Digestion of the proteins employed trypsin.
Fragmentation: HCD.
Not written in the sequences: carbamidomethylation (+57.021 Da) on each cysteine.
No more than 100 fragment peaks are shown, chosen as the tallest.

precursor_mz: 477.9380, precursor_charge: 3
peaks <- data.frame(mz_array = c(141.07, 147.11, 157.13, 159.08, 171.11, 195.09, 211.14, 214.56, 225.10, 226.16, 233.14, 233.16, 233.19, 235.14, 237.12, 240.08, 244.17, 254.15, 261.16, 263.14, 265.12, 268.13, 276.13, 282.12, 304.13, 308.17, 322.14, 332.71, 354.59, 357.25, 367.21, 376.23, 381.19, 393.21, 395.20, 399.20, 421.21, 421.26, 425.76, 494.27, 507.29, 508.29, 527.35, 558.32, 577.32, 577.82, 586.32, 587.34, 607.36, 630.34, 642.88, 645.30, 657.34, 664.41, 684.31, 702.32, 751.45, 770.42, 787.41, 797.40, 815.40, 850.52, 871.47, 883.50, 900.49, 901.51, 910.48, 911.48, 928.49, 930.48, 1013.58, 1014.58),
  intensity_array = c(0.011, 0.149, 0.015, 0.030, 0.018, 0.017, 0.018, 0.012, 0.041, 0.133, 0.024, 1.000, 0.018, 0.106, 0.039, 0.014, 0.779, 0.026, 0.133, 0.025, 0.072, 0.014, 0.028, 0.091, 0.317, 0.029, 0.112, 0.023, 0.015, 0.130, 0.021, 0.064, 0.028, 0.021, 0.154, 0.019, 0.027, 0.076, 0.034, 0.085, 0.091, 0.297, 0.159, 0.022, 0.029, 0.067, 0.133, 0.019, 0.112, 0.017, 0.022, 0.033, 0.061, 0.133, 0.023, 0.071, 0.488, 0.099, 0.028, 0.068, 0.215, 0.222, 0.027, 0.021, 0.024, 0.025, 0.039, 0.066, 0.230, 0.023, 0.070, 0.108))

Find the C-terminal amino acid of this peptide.
Lysine (K).

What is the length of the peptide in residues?
Residue count: 13.

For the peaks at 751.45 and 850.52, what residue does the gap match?
The two peaks differ by 99.07; this matches valine (V), residue mass 99.07.

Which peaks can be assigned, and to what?
147.11: y1 +K | 244.17: y2 +P | 357.25: y3 +L | 527.35: y5 +GI | 664.41: y6 +H | 332.71: y6++ | 751.45: y7 +S | 376.23: y7++ | 850.52: y8 +V | 425.76: y8++ | 1013.58: y9 +Y | 507.29: y9++ | 586.32: y11++ +GT | 261.16: b2 +FL | 226.16: y2-H2O | 577.32: y11-H2O++ | 233.16: a2 | 141.07: internal GT-H2O | 159.08: internal GT | 171.11: internal LG | 195.09: internal HG | 211.14: internal LP | 225.10: internal SH | 235.14: internal YV-CO | 237.12: internal TY-CO | 263.14: internal YV | 265.12: internal TY | 282.12: internal SHG | 304.13: internal GTY-H2O | 308.17: internal HGI | 322.14: internal GTY | 381.19: internal VSHG | 395.20: internal SHGI | 421.21: internal GTYV | 421.26: internal HGIL

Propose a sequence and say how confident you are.
1. FLGTYVSHGILPK (very high)

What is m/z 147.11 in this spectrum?
Peak m/z 147.11 -> y1: the last residue (K), charge 1+.

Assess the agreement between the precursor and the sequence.
Using the theoretical m/z of 477.9380, one obtains an error of 0.0 ppm.

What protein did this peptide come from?
Pyruvate, phosphate dikinase (B9G79_12955, A0A1Z3NAB0, Bdellovibrio bacteriovorus), residues 811 to 823.